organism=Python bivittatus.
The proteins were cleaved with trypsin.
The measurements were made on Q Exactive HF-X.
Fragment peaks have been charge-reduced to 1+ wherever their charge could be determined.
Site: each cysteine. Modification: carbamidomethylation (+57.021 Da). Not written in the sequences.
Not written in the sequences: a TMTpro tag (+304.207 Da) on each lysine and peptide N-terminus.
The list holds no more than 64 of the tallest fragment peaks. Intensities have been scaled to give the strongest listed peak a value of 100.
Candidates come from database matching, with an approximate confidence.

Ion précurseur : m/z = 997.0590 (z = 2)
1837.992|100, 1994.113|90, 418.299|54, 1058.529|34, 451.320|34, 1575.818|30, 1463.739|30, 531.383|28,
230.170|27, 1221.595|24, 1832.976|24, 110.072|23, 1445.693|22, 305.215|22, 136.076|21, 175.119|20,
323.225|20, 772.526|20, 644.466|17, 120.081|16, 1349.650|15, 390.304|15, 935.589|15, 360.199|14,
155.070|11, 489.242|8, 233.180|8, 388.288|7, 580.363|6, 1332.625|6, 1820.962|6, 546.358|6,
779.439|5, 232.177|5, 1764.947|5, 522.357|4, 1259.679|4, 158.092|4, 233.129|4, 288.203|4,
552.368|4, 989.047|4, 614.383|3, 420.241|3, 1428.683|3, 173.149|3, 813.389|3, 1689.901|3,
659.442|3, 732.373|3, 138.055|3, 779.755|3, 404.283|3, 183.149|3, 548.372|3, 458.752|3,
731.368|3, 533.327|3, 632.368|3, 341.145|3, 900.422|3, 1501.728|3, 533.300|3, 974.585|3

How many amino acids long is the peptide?
14 residues in total.

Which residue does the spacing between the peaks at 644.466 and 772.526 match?
The distance between the peaks is 128.060, which fits the residue mass of glutamine (Q), 128.059.

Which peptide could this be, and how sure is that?
LILQYPMVLEEGQR
Confidence in the match: confident

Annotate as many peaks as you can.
{"418.299": "b1+", "1058.529": "y9+", "1575.818": "y13+", "531.383": "b2+", "1221.595": "y10+", "305.215": "intact tag", "136.076": "immonium Y", "175.119": "y1+", "772.526": "b4+", "644.466": "b3+", "1349.650": "y11+", "390.304": "a1+", "935.589": "b5+", "360.199": "y3+", "489.242": "y4+", "1332.625": "y11-NH3+", "158.092": "y1-NH3+", "731.368": "y6+"}

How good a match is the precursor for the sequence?
Theoretical m/z 997.0592; mass error -0.2 ppm.